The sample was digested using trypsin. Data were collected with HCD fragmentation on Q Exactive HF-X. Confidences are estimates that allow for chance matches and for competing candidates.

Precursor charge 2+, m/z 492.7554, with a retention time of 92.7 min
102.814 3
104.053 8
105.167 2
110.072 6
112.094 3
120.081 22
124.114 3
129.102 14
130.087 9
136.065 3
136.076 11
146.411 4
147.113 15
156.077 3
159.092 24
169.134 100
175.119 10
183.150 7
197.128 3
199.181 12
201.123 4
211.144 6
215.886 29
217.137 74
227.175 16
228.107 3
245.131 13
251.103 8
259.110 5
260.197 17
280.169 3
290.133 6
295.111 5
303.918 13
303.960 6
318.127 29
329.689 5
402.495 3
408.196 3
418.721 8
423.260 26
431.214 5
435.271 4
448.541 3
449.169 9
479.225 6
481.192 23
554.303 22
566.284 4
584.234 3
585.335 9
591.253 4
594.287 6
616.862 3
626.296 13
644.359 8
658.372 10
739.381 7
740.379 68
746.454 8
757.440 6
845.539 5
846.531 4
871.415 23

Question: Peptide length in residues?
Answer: 7 amino acid residues.

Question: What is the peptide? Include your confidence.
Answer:
  LMWMYLK	very high, 99%

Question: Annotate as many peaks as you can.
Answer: 147.11: y1 +K; 260.20: y2 +L; 423.26: y3 +Y; 554.30: y4 +M; 740.38: y5 +W; 871.42: y6 +M; 245.13: b2 +LM; 431.21: b3 +W; 129.10: y1-18; 130.09: y1-17; 217.14: a2; 408.20: internal MYL; 449.17: internal MWM; 481.19: internal WMY; 104.05: M immonium; 136.08: Y immonium; 159.09: W immonium

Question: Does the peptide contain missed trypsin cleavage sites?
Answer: Zero missed sites.

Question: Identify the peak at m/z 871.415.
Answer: Identity of m/z 871.415: y6 - the last 6 residues (MWMYLK), charge 1+.